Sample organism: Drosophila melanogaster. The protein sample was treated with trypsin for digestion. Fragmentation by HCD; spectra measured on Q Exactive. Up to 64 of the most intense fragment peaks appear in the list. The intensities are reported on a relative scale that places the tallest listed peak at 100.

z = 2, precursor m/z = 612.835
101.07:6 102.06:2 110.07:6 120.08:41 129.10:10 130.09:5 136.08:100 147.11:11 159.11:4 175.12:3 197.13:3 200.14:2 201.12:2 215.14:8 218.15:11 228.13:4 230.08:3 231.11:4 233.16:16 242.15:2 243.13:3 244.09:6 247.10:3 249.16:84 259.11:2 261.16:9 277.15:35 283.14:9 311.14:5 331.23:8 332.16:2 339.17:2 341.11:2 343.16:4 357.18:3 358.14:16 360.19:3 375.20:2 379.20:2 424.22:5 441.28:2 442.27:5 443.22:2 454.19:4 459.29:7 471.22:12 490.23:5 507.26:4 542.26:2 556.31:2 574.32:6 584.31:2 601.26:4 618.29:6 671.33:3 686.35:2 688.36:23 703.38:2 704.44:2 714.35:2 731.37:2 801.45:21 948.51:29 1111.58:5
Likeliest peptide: LYFLNDQIAK
Confidence in the match: 0.99
Modifications: none; Calculated mass: 1223.6550 Da; Explained intensity: 86%; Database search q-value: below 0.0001; Protein's organism: Drosophila melanogaster; Precursor neutral mass: 1223.655 Da
Identified fragments: 101.07 immonium Q, 120.08 immonium F, 129.10 y1-18, 130.09 y1-17, 136.08 immonium Y, 147.11 y1, 200.14 y2-18, 201.12 y2-17, 218.15 y2, 228.13 int LN, 230.08 int ND, 233.16 int FL-28, 242.15 int QI, 244.09 int DQ, 249.16 a2, 261.16 int FL, 277.15 b2, 283.14 int YF-28, 311.14 int YF, 331.23 y3, 343.16 int LND, 357.18 int DQI, 358.14 int NDQ, 375.20 int FLN, 424.22 b3, 441.28 y4-18, 442.27 y4-17, 459.29 y4, 471.22 int LNDQ, 490.23 int FLND, 556.31 y5-18, 574.32 y5, 671.33 y6-17, 688.36 y6, 801.45 y7, 948.51 y8, 1111.58 y9